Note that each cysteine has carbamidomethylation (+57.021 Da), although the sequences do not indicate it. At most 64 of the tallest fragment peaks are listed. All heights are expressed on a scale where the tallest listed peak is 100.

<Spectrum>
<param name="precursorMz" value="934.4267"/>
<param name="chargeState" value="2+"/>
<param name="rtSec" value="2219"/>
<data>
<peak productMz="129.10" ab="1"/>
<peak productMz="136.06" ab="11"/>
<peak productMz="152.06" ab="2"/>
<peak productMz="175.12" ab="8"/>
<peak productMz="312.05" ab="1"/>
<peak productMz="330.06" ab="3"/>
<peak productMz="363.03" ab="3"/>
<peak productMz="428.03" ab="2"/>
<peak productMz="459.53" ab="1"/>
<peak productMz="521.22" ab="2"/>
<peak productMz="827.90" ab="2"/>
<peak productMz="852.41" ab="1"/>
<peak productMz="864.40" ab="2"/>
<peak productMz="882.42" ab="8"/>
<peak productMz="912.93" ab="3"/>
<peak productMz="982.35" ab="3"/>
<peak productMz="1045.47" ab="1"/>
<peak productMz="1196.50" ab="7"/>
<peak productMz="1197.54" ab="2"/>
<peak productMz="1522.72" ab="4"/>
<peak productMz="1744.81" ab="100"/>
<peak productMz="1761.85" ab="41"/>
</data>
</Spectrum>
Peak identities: [(175.12, "y1"), (521.22, "y4"), (982.35, "y8"), (1196.50, "y10"), (1522.72, "y13")]
Top hit: (ac)-M(ox)RVNITLACTECGER
Certainty: 0.90
Molecular formula: C73H126N24O27S3
Explained intensity: 11%
Bond coverage: 5 of 14
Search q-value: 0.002
Observed mass: 1866.839 Da
Stretches of unproven order: M1-R2, V3-I5, T6-L7, A8-E11, C12-E14

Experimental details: The sample: organism: Bacillus sp. For digestion, trypsin was used.